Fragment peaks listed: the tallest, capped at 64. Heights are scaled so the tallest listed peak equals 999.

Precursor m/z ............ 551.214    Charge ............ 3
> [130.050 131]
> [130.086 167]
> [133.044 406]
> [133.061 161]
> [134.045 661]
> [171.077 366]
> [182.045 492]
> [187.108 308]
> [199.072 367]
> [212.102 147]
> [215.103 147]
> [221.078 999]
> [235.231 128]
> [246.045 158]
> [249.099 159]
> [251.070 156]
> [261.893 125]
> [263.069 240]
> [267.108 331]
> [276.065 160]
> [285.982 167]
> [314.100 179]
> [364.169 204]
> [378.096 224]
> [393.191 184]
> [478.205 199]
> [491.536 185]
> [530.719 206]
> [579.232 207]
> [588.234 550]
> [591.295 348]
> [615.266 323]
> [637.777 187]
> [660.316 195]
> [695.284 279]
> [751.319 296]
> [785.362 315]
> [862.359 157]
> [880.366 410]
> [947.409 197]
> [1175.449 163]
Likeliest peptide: DM(ox)DVDC(cam)DGLNHGC(cam)K
Certainty: very likely
Mods: oxidation on M2, carbamidomethylation on C6 and carbamidomethylation on C13 | Bonds covered: 7 of 13 | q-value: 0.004 | Precursor neutral mass: 1650.620 Da | Peptide ends: one end was not made by the enzyme | Stretches of unproven order: D1-M2, C6-D7, G8-L9, N10-H11, G12-K14
Explained peaks: y1-17 = 130.086; imm(C(cam)) = 133.044; b2-64 = 199.072; b2 = 263.069; b3-64 = 314.100; y3 = 364.169; b3 = 378.096; y7^2 = 393.191; y9^2 = 530.719; y10-18^2 = 579.232; y10^2 = 588.234; y5 = 615.266; y11^2 = 637.777; y12^2 = 695.284; y7 = 785.362; y10 = 1175.449

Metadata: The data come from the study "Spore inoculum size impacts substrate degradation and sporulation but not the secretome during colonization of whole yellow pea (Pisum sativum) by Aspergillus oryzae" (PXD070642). Species in the dataset: Lathyrus oleraceus and Aspergillus oryzae RIB40. Aqueous extracts of colonized peas; SDC lysis, TCEP/CAA reduction-alkylation, Lys-C/trypsin digestion, C18 cleanup; nanoLC C18 85 min gradient, Orbitrap Exploris 480 DDA HCD, technical triplicates. The sample: material: aqueous extract of colonized pea; time: 7 days; medium: whole yellow pea (solid-state fermentation). Protease: trypsin. Which instrument? Orbitrap Exploris 480.